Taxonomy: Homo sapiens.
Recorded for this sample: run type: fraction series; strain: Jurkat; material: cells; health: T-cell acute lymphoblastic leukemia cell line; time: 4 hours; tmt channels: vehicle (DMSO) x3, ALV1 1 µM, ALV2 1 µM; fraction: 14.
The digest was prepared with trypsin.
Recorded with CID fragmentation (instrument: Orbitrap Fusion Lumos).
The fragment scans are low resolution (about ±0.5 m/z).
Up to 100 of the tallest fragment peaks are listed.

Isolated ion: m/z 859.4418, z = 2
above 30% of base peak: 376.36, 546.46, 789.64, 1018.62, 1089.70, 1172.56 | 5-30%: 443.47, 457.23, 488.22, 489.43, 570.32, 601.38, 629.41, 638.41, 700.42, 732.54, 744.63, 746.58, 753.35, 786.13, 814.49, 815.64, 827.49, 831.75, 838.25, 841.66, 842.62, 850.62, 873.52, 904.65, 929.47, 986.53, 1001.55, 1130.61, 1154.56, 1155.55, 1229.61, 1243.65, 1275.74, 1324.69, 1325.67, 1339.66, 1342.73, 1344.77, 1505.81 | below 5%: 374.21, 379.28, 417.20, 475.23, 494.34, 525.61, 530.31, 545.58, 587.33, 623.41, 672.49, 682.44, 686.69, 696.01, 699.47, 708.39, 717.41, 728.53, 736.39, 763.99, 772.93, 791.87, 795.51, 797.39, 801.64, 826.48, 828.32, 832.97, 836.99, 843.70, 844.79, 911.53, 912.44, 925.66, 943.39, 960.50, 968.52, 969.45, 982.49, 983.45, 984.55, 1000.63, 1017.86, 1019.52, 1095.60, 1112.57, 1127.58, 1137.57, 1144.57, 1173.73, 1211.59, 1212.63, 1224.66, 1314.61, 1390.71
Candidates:
- IVDDWANDGWGLK(tmt) | high
Formula: C76[13C]4H117N18[15N]O23 | Calculated mass: 1716.8674 Da | Share of listed intensity explained: 67% | Backbone bonds with an ion: 11 of 12 | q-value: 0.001 | Residues the ladder does not order: I1-V2
Peak assignments: 376.36 is y1 | 489.43 is y2 | 546.46 is y3 | 601.38 is a5 | 629.41 is b5 | 682.44 is b6-18 | 700.42 is b6 | 732.54 is y4 | 789.64 is y5 | 797.39 is b7-17 | 814.49 is b7 | 850.62 is p-18^2 | 904.65 is y6 | 911.53 is b8-18 | 912.44 is b8-17 | 929.47 is b8 | 968.52 is b9-18 | 969.45 is b9-17 | 986.53 is b9 | 1000.63 is y7-18 | 1001.55 is y7-17 | 1018.62 is y7 | 1019.52 is y7+i | 1089.70 is y8 | 1144.57 is a10 | 1154.56 is b10-18 | 1155.55 is b10-17 | 1172.56 is b10 | 1173.73 is b10+i | 1211.59 is b11-18 | 1212.63 is b11-17 | 1229.61 is b11 | 1275.74 is y9 | 1324.69 is b12-18 | 1325.67 is b12-17 | 1342.73 is b12 | 1390.71 is y10 | 1505.81 is y11